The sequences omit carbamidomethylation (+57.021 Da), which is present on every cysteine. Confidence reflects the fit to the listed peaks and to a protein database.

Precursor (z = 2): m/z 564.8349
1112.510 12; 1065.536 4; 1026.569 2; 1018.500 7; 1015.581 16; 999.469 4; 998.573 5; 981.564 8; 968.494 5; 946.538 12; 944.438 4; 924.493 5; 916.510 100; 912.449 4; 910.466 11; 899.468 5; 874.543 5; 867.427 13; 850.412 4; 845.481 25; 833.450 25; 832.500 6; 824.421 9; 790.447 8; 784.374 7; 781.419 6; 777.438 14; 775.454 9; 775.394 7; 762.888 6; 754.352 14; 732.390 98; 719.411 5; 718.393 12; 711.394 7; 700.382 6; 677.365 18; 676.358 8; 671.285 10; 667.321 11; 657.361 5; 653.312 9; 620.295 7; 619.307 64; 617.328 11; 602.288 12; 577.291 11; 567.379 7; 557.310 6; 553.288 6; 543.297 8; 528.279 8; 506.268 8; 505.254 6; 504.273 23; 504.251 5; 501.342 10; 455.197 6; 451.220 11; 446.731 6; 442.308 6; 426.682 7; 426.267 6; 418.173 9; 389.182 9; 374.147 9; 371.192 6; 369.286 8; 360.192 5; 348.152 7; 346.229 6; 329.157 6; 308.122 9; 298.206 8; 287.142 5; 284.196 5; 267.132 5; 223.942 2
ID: LVALLN(+0.98)TLDR (98%)
Elemental formula: C50H89N13O16; Matched intensity: 39%; Bond coverage: 6 of 9; Precursor neutral mass: 1127.655 Da
Peak labels: [(916.510, "y8"), (732.390, "y6"), (619.307, "y5"), (845.481, "y7"), (504.273, "y4"), (1015.581, "y9"), (602.288, "y5-NH3"), (284.196, "b3")]

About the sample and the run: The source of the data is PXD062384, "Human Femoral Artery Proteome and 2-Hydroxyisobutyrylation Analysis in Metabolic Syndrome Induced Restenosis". Sample organism: Homo sapiens. The peptides come from proteins digested with trypsin. Acquisition was done on timsTOF Pro. Fragment m/z values are singly charged equivalents where a charge could be assigned, and as recorded otherwise.